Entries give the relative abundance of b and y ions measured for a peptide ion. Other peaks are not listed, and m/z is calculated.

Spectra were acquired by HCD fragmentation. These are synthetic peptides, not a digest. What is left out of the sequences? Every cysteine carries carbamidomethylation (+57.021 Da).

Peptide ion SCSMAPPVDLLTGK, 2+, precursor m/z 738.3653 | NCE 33
- 147.1128/6 (y1)
- 204.1343/3 (y2)
- 248.0699/21 (b2)
- 305.1819/5 (y3)
- 335.1020/22 (b3)
- 418.2660/4 (y4)
- 421.7527/1 (y8++)
- 466.1425/4 (b4)
- 470.2791/15 (y9++)
- 531.3501/6 (y5)
- 537.1796/5 (b5)
- 646.3770/5 (y6)
- 842.4982/10 (y8)
- 939.5510/100 (y9)
- 1010.5881/18 (y10)
- 1141.6285/5 (y11)
- 1228.6606/11 (y12)

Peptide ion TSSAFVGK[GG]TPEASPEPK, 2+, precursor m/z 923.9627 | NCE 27
- 189.0870/2 (b2)
- 244.1656/20 (y2)
- 276.1190/2 (b3)
- 347.1561/9 (b4)
- 470.2609/16 (y4)
- 494.2245/17 (b5)
- 557.2930/17 (y5)
- 593.2930/13 (b6)
- 599.3091/2 (y10++)
- 627.8199/4 (y11++)
- 628.3301/9 (y6)
- 650.3144/3 (b7)
- 677.3541/8 (y12++)
- 750.8883/11 (y13++)
- 786.4069/7 (y14++)
- 829.9229/11 (y15++)
- 854.4254/50 (y8)
- 873.4388/3 (y16++)
- 892.4523/13 (b8)
- 955.4731/43 (y9)
- 993.5000/13 (b9)
- 1197.6110/15 (y10)
- 1219.5953/2 (b11)
- 1254.6324/100 (y11)
- 1290.6324/3 (b12)
- 1353.7009/36 (y12)
- 1377.6644/4 (b13)
- 1500.7693/10 (y13)
- 1571.8064/2 (y14)
- 1603.7599/4 (b15)
- 1658.8384/1 (y15)

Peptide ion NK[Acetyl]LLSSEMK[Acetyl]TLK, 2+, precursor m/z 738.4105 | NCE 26
- 147.1128/3 (y1)
- 260.1969/2 (y2)
- 285.1557/100 (b2)
- 361.2445/7 (y3)
- 398.2398/59 (b3)
- 511.3239/14 (b4)
- 531.3501/5 (y4)
- 598.3559/3 (b5)
- 662.3906/7 (y5)
- 681.3891/5 (y11++)
- 791.4332/7 (y6)
- 878.4652/24 (y7)
- 945.4710/1 (b8)
- 965.4972/77 (y8)
- 1078.5813/80 (y9)
- 1115.5765/1 (b9)
- 1191.6653/74 (y10)

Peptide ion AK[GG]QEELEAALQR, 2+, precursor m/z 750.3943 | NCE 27
- 175.1190/14 (y1)
- 303.1775/14 (y2)
- 314.1823/32 (b2)
- 416.2616/19 (y3)
- 442.2408/28 (b3)
- 487.2987/15 (y4)
- 558.3358/26 (y5)
- 571.2834/8 (b4)
- 687.3784/31 (y6)
- 700.3260/10 (b5)
- 714.8757/18 (y11++)
- 800.4625/37 (y7)
- 813.4101/11 (b6)
- 929.5051/29 (y8)
- 942.4527/9 (b7)
- 1058.5476/60 (y9)
- 1084.5270/9 (b9)
- 1186.6062/100 (y10)